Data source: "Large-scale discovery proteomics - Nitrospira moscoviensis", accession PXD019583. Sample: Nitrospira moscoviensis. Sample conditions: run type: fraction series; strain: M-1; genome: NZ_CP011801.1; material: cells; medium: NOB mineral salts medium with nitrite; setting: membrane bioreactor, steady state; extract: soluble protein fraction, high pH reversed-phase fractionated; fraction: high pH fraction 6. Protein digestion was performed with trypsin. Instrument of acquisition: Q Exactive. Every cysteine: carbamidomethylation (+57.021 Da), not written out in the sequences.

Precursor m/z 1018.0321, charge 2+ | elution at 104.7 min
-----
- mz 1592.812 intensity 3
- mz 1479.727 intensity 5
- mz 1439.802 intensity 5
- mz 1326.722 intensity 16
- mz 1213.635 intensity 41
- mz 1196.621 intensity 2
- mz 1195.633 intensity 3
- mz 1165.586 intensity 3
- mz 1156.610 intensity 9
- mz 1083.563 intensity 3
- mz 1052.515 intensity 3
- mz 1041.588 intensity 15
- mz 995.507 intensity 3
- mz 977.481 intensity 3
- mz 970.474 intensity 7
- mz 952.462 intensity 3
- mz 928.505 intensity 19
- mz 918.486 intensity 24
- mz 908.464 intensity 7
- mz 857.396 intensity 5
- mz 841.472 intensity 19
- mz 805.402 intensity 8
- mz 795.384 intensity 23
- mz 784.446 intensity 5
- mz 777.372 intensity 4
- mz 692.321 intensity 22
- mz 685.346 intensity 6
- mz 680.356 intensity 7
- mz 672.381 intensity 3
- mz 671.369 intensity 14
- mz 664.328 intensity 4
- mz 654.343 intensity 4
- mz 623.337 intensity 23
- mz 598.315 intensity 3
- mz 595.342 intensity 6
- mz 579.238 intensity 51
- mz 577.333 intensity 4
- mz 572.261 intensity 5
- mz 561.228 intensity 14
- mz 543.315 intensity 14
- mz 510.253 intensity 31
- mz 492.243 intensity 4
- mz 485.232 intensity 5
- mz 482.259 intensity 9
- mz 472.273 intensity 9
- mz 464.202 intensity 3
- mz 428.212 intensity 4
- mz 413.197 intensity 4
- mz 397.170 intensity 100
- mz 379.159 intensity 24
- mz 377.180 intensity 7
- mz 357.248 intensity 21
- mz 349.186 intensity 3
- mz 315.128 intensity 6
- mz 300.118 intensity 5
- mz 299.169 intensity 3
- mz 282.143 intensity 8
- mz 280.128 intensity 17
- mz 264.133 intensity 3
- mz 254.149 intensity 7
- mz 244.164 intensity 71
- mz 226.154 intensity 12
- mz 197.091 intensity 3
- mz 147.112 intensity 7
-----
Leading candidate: QAPPSDLLGDLSGLQADLPK
Assignment confidence: firm
Modified residues: none
Elemental formula: C89H147N23O31
Calculated mass: 2034.0633 Da
Precursor error: -6.7 ppm
Matched intensity: 76%
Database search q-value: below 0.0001
Taxon: Nitrospira moscoviensis
Measured neutral mass: 2034.050 Da
Order not shown by the fragments: Q1-A2, P3-D6
Fragment matches:
-----
- mz 1592.812 intensity 3 <unknown>
- mz 1479.727 intensity 5 <unknown>
- mz 1439.802 intensity 5 <y14>
- mz 1326.722 intensity 16 <y13>
- mz 1213.635 intensity 41 <y12>
- mz 1196.621 intensity 2 <unknown>
- mz 1195.633 intensity 3 <y12-H2O>
- mz 1165.586 intensity 3 <unknown>
- mz 1156.610 intensity 9 <y11>
- mz 1083.563 intensity 3 <unknown>
- mz 1052.515 intensity 3 <unknown>
- mz 1041.588 intensity 15 <y10>
- mz 995.507 intensity 3 <unknown>
- mz 977.481 intensity 3 <unknown>
- mz 970.474 intensity 7 <unknown>
- mz 952.462 intensity 3 <unknown>
- mz 928.505 intensity 19 <y9>
- mz 918.486 intensity 24 <y18²⁺>
- mz 908.464 intensity 7 <unknown>
- mz 857.396 intensity 5 <unknown>
- mz 841.472 intensity 19 <y8>
- mz 805.402 intensity 8 <b8-NH3>
- mz 795.384 intensity 23 <unknown>
- mz 784.446 intensity 5 <y7>
- mz 777.372 intensity 4 <unknown>
- mz 692.321 intensity 22 <b7-NH3>
- mz 685.346 intensity 6 <unknown>
- mz 680.356 intensity 7 <unknown>
- mz 672.381 intensity 3 <unknown>
- mz 671.369 intensity 14 <y6>
- mz 664.328 intensity 4 <unknown>
- mz 654.343 intensity 4 <y6-NH3>
- mz 623.337 intensity 23 <internal-PPSDLL>
- mz 598.315 intensity 3 <y12-H2O²⁺>
- mz 595.342 intensity 6 <unknown>
- mz 579.238 intensity 51 <b6-NH3>
- mz 577.333 intensity 4 <unknown>
- mz 572.261 intensity 5 <unknown>
- mz 561.228 intensity 14 <unknown>
- mz 543.315 intensity 14 <y5>
- mz 510.253 intensity 31 <internal-PPSDL>
- mz 492.243 intensity 4 <unknown>
- mz 485.232 intensity 5 <unknown>
- mz 482.259 intensity 9 <unknown>
- mz 472.273 intensity 9 <y4>
- mz 464.202 intensity 3 <unknown>
- mz 428.212 intensity 4 <internal-LQAD>
- mz 413.197 intensity 4 <unknown>
- mz 397.170 intensity 100 <internal-PPSD>
- mz 379.159 intensity 24 <unknown>
- mz 377.180 intensity 7 <b4-NH3>
- mz 357.248 intensity 21 <y3>
- mz 349.186 intensity 3 <unknown>
- mz 315.128 intensity 6 <internal-QAD>
- mz 300.118 intensity 5 <internal-PSD>
- mz 299.169 intensity 3 <internal-GLQ>
- mz 282.143 intensity 8 <internal-PPS>
- mz 280.128 intensity 17 <b3-NH3>
- mz 264.133 intensity 3 <internal-PPS-H2O>
- mz 254.149 intensity 7 <unknown>
- mz 244.164 intensity 71 <y2>
- mz 226.154 intensity 12 <y2-H2O>
- mz 197.091 intensity 3 <unknown>
- mz 147.112 intensity 7 <y1>
-----